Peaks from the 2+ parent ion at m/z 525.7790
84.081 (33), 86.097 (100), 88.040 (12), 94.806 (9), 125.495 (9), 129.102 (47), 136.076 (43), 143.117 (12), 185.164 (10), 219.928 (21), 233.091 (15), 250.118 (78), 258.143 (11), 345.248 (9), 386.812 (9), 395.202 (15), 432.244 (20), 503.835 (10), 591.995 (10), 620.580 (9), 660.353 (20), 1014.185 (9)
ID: unknown

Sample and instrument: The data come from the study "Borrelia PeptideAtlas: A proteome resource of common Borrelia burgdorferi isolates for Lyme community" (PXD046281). Material from Borreliella burgdorferi was analysed.